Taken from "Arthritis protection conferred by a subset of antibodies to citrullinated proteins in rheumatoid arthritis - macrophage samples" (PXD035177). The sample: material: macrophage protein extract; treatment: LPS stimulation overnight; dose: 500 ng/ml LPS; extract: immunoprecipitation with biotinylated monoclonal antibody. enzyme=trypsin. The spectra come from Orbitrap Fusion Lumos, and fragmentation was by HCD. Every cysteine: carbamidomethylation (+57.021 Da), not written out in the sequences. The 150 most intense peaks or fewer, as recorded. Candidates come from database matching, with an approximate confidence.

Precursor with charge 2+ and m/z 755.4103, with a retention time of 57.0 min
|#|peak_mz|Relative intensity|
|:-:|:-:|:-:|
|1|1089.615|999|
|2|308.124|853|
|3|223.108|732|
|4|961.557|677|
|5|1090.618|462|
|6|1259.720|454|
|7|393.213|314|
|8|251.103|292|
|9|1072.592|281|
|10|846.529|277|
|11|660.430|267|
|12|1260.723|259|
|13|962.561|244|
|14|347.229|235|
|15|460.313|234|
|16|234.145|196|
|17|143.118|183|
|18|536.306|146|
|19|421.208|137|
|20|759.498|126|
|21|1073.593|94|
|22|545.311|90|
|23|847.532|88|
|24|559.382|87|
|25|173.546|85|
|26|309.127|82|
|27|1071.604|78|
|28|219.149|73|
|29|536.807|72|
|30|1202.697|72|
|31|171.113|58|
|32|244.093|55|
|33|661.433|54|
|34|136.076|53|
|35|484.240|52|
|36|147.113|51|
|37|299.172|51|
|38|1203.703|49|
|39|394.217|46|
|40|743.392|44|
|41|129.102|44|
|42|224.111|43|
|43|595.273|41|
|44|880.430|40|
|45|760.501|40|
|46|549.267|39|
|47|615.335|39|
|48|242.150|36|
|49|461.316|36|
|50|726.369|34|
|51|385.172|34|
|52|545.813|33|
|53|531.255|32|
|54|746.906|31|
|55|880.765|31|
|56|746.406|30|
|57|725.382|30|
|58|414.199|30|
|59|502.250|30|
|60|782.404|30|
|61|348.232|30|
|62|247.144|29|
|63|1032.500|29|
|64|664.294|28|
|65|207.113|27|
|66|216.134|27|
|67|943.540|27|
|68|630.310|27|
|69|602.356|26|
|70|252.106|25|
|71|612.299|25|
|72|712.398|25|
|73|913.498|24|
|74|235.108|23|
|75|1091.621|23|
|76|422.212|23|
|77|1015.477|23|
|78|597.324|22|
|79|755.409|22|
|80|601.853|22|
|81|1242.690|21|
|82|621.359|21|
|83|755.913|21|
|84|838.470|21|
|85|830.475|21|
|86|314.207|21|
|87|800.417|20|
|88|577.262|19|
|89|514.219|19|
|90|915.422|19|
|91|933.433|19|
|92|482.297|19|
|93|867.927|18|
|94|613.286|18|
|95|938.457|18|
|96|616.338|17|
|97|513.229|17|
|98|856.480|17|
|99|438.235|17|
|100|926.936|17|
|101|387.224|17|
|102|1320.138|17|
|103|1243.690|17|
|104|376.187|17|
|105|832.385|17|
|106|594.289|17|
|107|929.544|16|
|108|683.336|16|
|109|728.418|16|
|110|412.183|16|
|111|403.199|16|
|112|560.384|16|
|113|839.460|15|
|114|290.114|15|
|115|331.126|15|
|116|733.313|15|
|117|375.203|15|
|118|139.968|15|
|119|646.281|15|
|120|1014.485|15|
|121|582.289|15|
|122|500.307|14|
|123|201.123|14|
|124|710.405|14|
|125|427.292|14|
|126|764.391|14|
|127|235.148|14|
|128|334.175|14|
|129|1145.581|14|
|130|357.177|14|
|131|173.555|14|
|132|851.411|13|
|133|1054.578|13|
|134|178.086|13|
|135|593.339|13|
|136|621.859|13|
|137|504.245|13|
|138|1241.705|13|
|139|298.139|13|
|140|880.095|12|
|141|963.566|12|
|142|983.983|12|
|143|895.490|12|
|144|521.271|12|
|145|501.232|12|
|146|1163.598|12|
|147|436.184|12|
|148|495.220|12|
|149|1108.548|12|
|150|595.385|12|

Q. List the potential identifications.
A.
  SYGIQDSVTVILSK [firm, 99%]

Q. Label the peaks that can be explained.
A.
y1-H2O: 129.102
imm(Y): 136.076
int. GI-CO: 143.118
y1: 147.113
int. GI: 171.113
int. VT: 201.123
y2-H2O: 216.134
a2: 223.108
a2 isotope: 224.111
y2: 234.145
y2 isotope: 235.148
int. IQ: 242.150
int. QD: 244.093
b2: 251.103
b2 isotope: 252.106
b3-H2O: 290.114
int. GIQ: 299.172
b3: 308.124
b3 isotope: 309.127
int. TVI: 314.207
int. QDS: 331.126
int. YGI: 334.175
y3: 347.229
y3 isotope: 348.232
int. IQD: 357.177
int. SVTV: 387.224
a4: 393.213
a4 isotope: 394.217
b4-H2O: 403.199
int. GIQD: 414.199
b4: 421.208
b4 isotope: 422.212
int. TVIL: 427.292
y4: 460.313
y4 isotope: 461.316
a5: 521.271
b5-H2O: 531.255
y10-H2O++: 536.306
y10-H2O++ isotope: 536.807
y10++: 545.311
y10++ isotope: 545.813
b5: 549.267
y5: 559.382
y5 isotope: 560.384
y11-NH3++: 593.339
y11++: 601.853
y11++ isotope: 602.356
y12-H2O++: 621.359
y12-H2O++ isotope: 621.859
b6-H2O: 646.281
y6: 660.430
y6 isotope: 661.433
b6: 664.294
b7-H2O: 733.313
precursor-H2O++: 746.406
precursor-H2O++ isotope: 746.906
precursor++: 755.409
precursor++ isotope: 755.913
y7: 759.498
y7 isotope: 760.501
b8-H2O: 832.385
y8: 846.529
y8 isotope: 847.532
b9-H2O: 933.433
y9-H2O: 943.540
y9: 961.557
y9 isotope: 962.561
y9 2nd isotope: 963.566
b10-H2O: 1032.500
y10-H2O: 1071.604
y10-NH3: 1072.592
y10-NH3 isotope: 1073.593
y10: 1089.615
y10 isotope: 1090.618
y10 2nd isotope: 1091.621
b11-H2O: 1145.581
b11: 1163.598
y11: 1202.697
y11 isotope: 1203.703
y12-H2O: 1241.705
y12-NH3: 1242.690
y12-NH3 isotope: 1243.690
y12: 1259.720
y12 isotope: 1260.723

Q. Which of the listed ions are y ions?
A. y1, y2, y3, y4, y5, y6, y7, y8, y9, y10, y11 and y12.

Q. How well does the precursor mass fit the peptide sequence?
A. The expected m/z is 755.4116, making the error -1.7 ppm.

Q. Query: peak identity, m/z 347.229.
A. Assignment for m/z 347.229: y3, i.e. the last 3 residues (LSK), charge 1+.

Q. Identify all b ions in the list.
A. b2, b3, b4, b5, b6 and b11.